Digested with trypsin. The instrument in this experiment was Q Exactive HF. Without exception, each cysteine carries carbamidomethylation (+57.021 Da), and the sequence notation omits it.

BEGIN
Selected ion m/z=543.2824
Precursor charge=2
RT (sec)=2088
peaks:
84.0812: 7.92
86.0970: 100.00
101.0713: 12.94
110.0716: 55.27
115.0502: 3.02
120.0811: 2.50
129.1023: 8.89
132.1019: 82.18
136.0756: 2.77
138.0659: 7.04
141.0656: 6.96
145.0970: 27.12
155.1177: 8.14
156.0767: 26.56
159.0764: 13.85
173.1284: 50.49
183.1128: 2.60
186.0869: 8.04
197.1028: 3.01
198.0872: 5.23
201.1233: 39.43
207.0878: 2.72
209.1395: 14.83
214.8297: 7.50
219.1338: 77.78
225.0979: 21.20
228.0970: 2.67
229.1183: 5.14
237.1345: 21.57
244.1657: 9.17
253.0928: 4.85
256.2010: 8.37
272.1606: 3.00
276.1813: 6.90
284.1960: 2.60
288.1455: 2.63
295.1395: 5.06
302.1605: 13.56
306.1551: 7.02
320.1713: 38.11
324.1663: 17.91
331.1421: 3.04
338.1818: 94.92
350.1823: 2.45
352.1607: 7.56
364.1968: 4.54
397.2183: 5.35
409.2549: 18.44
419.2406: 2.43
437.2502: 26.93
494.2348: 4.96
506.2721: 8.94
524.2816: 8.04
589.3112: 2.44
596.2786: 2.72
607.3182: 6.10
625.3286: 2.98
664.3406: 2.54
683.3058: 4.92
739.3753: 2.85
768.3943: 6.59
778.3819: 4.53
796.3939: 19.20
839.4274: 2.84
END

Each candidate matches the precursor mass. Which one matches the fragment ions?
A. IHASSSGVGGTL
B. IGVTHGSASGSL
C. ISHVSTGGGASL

C, sequence ISHVSTGGGASL. The b and y ion matches total 3 for A, 2 for B and 9 for C.

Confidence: almost certain
Peak assignments: {"L/I immonium": 86.0970, "H immonium": 110.0716, "int(GG)": 115.0502, "y1": 132.1019, "int(TG-H2O)": 141.0656, "int(TG)": 159.0764, "a2": 173.1284, "b2-H2O": 183.1128, "int(GGA)": 186.0869, "int(SH-CO)": 197.1028, "b2": 201.1233, "int(SH-H2O)": 207.0878, "int(HV-CO)": 209.1395, "y2": 219.1338, "int(SH)": 225.0979, "int(HV)": 237.1345, "y3-H2O": 272.1606, "int(SHV-H2O)": 306.1551, "b3-H2O": 320.1713, "int(SHV)": 324.1663, "b3": 338.1818, "a4": 409.2549, "b4-H2O": 419.2406, "b4": 437.2502, "b5-H2O": 506.2721, "b5": 524.2816, "b6-H2O": 607.3182, "b6": 625.3286, "b7-H2O": 664.3406, "b8": 739.3753, "a9": 768.3943, "b9-H2O": 778.3819, "b9": 796.3939}